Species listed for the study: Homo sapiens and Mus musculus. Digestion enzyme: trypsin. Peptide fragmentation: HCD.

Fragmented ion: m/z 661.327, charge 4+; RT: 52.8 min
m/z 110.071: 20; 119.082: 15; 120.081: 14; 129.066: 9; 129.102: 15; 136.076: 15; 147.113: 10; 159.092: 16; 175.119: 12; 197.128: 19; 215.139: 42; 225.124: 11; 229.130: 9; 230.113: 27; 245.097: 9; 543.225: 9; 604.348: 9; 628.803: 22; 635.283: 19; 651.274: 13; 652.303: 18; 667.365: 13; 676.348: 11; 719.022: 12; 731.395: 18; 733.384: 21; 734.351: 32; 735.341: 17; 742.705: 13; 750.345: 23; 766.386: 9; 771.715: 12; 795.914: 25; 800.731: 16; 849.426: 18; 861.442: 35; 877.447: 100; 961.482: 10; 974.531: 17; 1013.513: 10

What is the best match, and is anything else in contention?
ELSSAESQLHDTQELLQEETRAK, 99%

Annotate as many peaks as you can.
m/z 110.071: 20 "imm H"; 119.082: 15 "?"; 120.081: 14 "?"; 129.066: 9 "?"; 129.102: 15 "y1-18"; 136.076: 15 "?"; 147.113: 10 "y1"; 159.092: 16 "?"; 175.119: 12 "?"; 197.128: 19 "?"; 215.139: 42 "a2"; 225.124: 11 "b2-18"; 229.130: 9 "?"; 230.113: 27 "?"; 245.097: 9 "?"; 543.225: 9 "?"; 604.348: 9 "?"; 628.803: 22 "?"; 635.283: 19 "?"; 651.274: 13 "?"; 652.303: 18 "?"; 667.365: 13 "?"; 676.348: 11 "?"; 719.022: 12 "y18^3"; 731.395: 18 "?"; 733.384: 21 "y6"; 734.351: 32 "?"; 735.341: 17 "?"; 742.705: 13 "y19^3"; 750.345: 23 "?"; 766.386: 9 "?"; 771.715: 12 "y20^3"; 795.914: 25 "?"; 800.731: 16 "y21^3"; 849.426: 18 "y14^2"; 861.442: 35 "y7"; 877.447: 100 "?"; 961.482: 10 "y16-17^2"; 974.531: 17 "y8"; 1013.513: 10 "y17^2"

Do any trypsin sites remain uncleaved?
Number missed: 1, directly after R21.

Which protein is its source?
Myosin-14 (Myh14, Q6URW6, Mus musculus), residues 1330 to 1352.